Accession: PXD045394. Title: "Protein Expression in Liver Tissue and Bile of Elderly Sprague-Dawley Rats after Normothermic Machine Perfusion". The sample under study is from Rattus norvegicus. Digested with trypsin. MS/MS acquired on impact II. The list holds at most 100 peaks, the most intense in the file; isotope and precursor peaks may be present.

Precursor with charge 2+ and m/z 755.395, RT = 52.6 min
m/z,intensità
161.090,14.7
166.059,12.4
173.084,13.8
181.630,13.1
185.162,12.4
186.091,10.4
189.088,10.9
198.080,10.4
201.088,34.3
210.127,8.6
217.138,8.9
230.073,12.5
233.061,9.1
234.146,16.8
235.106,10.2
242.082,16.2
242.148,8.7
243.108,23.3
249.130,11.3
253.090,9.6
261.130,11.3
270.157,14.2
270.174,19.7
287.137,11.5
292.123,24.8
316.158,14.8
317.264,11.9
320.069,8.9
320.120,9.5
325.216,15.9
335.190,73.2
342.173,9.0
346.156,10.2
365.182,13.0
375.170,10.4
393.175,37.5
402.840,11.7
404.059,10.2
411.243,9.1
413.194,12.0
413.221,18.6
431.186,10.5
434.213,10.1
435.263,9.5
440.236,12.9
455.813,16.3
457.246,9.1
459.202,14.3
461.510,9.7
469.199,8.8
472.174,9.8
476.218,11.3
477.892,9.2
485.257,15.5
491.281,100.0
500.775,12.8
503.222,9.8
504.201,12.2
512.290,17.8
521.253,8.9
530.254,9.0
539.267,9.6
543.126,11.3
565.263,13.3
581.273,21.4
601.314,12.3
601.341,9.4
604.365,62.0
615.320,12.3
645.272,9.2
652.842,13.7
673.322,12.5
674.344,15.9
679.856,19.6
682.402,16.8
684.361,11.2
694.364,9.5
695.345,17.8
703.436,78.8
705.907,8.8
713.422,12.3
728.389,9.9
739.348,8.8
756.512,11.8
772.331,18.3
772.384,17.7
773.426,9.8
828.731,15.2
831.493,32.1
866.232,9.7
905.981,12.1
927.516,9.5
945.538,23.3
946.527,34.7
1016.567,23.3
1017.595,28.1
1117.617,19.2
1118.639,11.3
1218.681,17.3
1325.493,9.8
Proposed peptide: SGFTTANQVLGVTSK (confidence 99%)
Chemical formula: C65H108N18O23; Monoisotopic mass: 1508.7835 Da; Cleavages seen: 10 of 14; Protein match: Microsomal triglyceride transfer protein large subunit (Mttp, D4A1W8); Taxon: Rattus norvegicus; Neutral mass: 1508.775 Da; Order taken from the database: S1-F3, G11-V12, S14-K15
Annotated peaks:
234.15	y2
335.19	y3
491.28	y5
604.37	y6
703.44	y7
831.49	y8
945.54	y9
1016.57	y10
1117.62	y11
1218.68	y12
292.12	b3
393.18	b4
565.26	b6
927.52	y9-H2O
601.31	y12-NH3^2+
375.17	b4-H2O
476.22	b5-H2O
365.18	a4
287.14	int(TAN)